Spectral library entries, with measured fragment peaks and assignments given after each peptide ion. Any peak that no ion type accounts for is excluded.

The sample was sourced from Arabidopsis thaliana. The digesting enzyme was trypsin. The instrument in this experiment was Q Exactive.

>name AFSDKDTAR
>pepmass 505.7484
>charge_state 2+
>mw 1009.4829
#1 112.087: 3.8 (imm R-NH3)
#2 120.081: 83.4 (imm F)
#3 175.119: 16.8 (y1)
#4 191.118: 100.0 (a2)
#5 219.113: 40.0 (b2)
#6 244.130: 4.7 (internal-DK)
#7 288.134: 4.5 (b3-H2O)
#8 295.665: 7.0 (y5^2)
#9 306.144: 9.0 (b3)
#10 347.203: 25.4 (y3)
#11 353.180: 6.9 (y6^2)
#12 387.688: 8.2 (y7-H2O^2)
#13 396.696: 45.0 (y7^2)
#14 446.184: 5.4 (internal-SDKD)
#15 461.225: 8.3 (y8-H2O^2)
#16 462.230: 26.7 (y4)
#17 470.228: 31.9 (y8^2)
#18 496.745: 9.0 (prec-H2O^2)
#19 497.243: 9.4 (prec-H2O^2 isotope)
#20 590.324: 31.6 (y5)
#21 705.352: 26.4 (y6)
#22 774.375: 4.9 (y7-H2O)
#23 792.384: 86.2 (y7)
P(correct): 99%

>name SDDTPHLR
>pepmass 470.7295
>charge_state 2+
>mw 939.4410
#1 110.071: 20.4 (imm H)
#2 175.070: 30.8 (a2)
#3 175.118: 22.2 (y1)
#4 189.086: 10.7 (internal-DT-CO)
#5 203.065: 38.5 (b2)
#6 217.081: 15.7 (internal-DT)
#7 231.060: 4.0 (internal-DD)
#8 235.118: 13.6 (internal-PH)
#9 261.660: 20.1 (y4^2)
#10 288.202: 12.5 (y2)
#11 312.183: 5.6 (y5^2)
#12 318.091: 31.2 (b3)
#13 360.689: 5.8 (y6-H2O^2)
#14 369.695: 9.0 (y6^2)
#15 401.126: 5.4 (b4-H2O)
#16 419.137: 11.5 (b4)
#17 425.259: 13.3 (y3)
#18 427.208: 7.4 (y7^2)
#19 522.312: 100.0 (y4)
#20 623.359: 19.3 (y5)
#21 738.387: 30.2 (y6)
#22 853.412: 5.4 (y7)
P(correct): 99%